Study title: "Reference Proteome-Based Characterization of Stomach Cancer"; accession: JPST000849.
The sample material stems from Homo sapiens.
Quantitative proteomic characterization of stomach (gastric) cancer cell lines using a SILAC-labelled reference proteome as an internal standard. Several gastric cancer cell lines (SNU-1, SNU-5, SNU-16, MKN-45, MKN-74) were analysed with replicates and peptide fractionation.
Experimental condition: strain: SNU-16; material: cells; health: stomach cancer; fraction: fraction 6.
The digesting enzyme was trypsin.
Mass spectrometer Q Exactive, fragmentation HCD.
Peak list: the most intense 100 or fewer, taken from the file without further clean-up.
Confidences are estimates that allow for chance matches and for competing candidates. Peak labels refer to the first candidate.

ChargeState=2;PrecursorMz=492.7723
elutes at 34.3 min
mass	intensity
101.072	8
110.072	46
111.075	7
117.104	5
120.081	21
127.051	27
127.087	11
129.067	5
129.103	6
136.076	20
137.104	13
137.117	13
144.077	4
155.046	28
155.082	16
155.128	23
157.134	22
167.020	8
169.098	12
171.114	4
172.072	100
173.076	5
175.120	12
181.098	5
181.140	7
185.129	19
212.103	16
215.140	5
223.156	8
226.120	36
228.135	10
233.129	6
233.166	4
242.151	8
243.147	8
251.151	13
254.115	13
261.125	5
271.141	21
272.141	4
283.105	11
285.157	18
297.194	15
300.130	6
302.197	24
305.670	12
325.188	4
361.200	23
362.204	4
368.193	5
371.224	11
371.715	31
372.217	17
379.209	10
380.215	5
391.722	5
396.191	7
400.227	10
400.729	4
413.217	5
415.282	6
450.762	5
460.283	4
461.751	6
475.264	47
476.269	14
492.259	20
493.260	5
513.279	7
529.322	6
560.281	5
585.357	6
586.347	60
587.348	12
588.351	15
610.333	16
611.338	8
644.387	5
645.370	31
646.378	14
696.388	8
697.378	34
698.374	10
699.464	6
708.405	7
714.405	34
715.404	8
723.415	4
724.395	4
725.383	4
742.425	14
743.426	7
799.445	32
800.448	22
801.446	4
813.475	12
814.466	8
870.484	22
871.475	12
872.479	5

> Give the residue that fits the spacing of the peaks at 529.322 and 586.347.
The distance between the peaks is 57.025, which fits the residue mass of glycine (G), 57.021.

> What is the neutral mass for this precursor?
Multiplying (m/z − 1.00728) by 2 gives a neutral mass of 983.530 Da.

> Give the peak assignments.
155.128	y1
302.197	y2
415.282	y3
529.322	y4
586.347	y5
714.405	y6
813.475	y7
172.072	b2
271.141	b3
137.117	y1-H2O
697.378	y6-NH3
155.046	b2-NH3
254.115	b3-NH3
144.077	a2
243.147	a3
285.157	internal VQG
300.130	internal QGN
413.217	internal QGNL
101.072	immonium Q
120.081	immonium F
173.076	b2 isotope
272.141	b3 isotope
587.348	y5 isotope
715.404	y6 isotope

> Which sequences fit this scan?
GNVQGNLFK(+8)
Conf.: 0.99
Alternatives: none in contention

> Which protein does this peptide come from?
Pleckstrin-2 (PLEK2, Q9NYT0), residues 315 to 323.

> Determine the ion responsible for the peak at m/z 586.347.
The identity of the m/z 586.347 peak is y5: the last 5 residues (GNLFK), charge 1+.

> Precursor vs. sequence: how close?
The mass error is +2.1 ppm, as the calculated m/z is 492.7713.